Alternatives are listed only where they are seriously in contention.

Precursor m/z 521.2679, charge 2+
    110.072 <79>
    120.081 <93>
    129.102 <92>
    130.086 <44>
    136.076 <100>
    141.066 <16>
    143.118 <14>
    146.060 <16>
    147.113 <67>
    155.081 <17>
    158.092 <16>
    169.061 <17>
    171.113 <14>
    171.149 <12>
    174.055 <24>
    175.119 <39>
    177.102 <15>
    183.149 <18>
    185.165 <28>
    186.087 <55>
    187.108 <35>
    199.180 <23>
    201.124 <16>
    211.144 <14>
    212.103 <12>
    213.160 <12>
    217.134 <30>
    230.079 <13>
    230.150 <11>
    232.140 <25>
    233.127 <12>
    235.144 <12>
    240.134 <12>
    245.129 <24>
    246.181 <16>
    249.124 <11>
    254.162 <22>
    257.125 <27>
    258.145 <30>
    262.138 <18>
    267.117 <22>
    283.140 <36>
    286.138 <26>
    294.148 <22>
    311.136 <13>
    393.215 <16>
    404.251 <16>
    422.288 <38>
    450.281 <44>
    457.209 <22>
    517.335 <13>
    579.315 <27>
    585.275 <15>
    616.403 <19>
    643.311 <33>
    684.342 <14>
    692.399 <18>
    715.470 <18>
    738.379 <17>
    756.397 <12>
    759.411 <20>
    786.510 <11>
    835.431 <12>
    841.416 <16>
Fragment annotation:
y1 147.113
y2 294.148
y3 457.209
y5 643.311
y6 756.397
b3 286.138
y1-H2O 129.102
y1-NH3 130.086
y2-CH4SO 230.150
y3-CH4SO 393.215
y5-CH4SO 579.315
y6-CH4SO 692.399
y6-H2O 738.379
a3 258.145
imm(Y) 136.076
Candidate sequences: {"GDIISVYM[Oxidation]K": "confident, 99%"}
Modified residues: oxidation on M8 | Formula: C46H76N10O15S | Monoisotopic mass: 1040.5212 Da | Error: +0.0 ppm | Share of listed intensity explained: 32% | Bonds covered: 5 of 8 | Observed mass: 1040.521 Da

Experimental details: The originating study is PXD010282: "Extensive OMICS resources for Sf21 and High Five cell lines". The study covers Spodoptera frugiperda and Trichoplusia ni. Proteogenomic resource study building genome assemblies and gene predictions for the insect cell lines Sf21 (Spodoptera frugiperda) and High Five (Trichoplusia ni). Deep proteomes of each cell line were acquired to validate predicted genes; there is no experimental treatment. Sample details: strain: Sf21; material: cells; extract: tryptic peptides, high pH reversed-phase prefractionated; method: MaxQuant Andromeda peak list, HCD FTMS. Proteolysis: trypsin. Peaks come from MaxQuant's processed lists, in which most multiply charged fragments are given as 1+.